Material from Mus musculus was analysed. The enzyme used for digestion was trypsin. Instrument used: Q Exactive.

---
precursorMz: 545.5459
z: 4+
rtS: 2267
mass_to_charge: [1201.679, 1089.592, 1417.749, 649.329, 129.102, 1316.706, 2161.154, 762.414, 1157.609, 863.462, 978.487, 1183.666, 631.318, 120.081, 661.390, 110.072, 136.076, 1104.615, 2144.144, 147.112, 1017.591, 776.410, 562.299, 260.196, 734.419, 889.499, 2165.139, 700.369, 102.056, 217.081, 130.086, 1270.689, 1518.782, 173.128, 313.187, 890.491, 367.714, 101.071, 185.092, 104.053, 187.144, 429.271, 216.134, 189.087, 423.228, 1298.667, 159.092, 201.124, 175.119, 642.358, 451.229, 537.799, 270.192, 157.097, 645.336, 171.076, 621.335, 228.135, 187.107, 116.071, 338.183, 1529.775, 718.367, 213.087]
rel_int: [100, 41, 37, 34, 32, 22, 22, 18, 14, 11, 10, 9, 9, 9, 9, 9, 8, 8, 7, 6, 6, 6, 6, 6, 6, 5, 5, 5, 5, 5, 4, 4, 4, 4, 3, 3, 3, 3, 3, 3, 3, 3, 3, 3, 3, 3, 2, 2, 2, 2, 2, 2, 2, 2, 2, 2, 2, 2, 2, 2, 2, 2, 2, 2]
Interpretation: IRYESLTDPSKLDSGKELK
Match probability: 0.99
Matched intensity: 72%
Protein match: Heat shock protein HSP 90-beta (Hsp90ab1, P11499)
Protein's organism: Mus musculus
Precursor neutral mass: 2178.154 Da
Order not shown by the fragments: I1-R2, Y3-E4, S14-E17
Annotated peaks: [(147.112, "y1"), (260.196, "y2"), (661.390, "y6"), (776.410, "y7"), (889.499, "y8"), (1017.591, "y9"), (1104.615, "y10"), (1201.679, "y11"), (1316.706, "y12"), (1417.749, "y13"), (270.192, "b2"), (562.299, "b4"), (649.329, "b5"), (762.414, "b6"), (863.462, "b7"), (978.487, "b8"), (1518.782, "b13"), (129.102, "y1-H2O"), (130.086, "y1-NH3"), (1183.666, "y11-H2O"), (700.369, "y13-H2O 2+"), (631.318, "b5-H2O"), (423.228, "b7-H2O 2+"), (621.335, "a5"), (734.419, "a6"), (157.097, "int PS-CO"), (173.128, "int SL-CO"), (185.092, "int PS"), (189.087, "int ES-CO"), (201.124, "int SL"), (213.087, "int DP"), (216.134, "int SK"), (217.081, "int ES"), (313.187, "int PSK"), (102.056, "imm(E)"), (136.076, "imm(Y)")]